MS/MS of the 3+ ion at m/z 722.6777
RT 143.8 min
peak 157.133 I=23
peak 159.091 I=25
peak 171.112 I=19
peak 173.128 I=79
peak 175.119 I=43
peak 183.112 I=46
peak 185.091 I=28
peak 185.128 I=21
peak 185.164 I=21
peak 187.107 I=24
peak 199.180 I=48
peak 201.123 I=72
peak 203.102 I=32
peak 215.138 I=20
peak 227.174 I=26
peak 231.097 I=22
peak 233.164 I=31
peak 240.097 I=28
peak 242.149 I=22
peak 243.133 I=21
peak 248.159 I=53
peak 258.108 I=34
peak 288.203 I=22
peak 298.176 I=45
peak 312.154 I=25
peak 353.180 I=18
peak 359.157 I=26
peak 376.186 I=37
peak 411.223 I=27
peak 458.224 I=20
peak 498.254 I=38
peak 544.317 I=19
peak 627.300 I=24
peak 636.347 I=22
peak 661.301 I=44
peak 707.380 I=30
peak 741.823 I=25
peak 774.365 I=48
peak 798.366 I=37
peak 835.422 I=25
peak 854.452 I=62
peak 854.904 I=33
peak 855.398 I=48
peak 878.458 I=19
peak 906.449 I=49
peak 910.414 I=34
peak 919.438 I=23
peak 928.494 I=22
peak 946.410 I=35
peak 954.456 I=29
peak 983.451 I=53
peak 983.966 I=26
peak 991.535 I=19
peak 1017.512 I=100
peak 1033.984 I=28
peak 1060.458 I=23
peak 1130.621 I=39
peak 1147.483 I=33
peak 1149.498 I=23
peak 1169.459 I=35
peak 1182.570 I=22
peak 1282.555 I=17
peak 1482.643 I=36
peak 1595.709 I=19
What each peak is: no assignments
Ranked matches: unassigned
Observed mass: 2165.011 Da

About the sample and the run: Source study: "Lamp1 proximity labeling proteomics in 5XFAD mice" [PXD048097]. Species sampled: Mus musculus. Sample conditions: treatment: proximity labeling with Lamp1 bait. Proteolysis was carried out with trypsin. The peptide ions were fragmented by HCD; the mass spectrometer was Q Exactive.